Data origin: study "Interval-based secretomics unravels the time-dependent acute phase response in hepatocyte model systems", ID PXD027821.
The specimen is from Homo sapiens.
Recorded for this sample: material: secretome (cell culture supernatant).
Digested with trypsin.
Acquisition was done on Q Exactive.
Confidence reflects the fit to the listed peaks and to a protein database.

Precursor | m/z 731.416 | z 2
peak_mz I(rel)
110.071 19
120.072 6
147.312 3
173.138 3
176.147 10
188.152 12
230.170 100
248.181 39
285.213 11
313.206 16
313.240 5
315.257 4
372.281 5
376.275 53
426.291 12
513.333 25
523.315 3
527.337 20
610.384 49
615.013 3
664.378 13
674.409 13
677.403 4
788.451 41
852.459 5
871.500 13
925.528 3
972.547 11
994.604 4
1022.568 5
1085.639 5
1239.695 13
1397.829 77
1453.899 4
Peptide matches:
1) [+229.1629]-M[+15.9949]LTFNPHK[+229.1629] (99%)
Theoretical neutral mass: 1460.8216 Da
Bond coverage: 6 of 7
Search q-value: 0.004
Fragment annotation: 110.071 [imm(H)]; 230.170 [tag ion]; 376.275 [y1]; 426.291 [b2-CH4SO]; 513.333 [y2]; 527.337 [b3-CH4SO]; 610.384 [y3]; 674.409 [b4-CH4SO]; 788.451 [b5-CH4SO]; 852.459 [b5]; 871.500 [y5]; 972.547 [y6]; 1022.568 [b7-CH4SO]; 1085.639 [y7]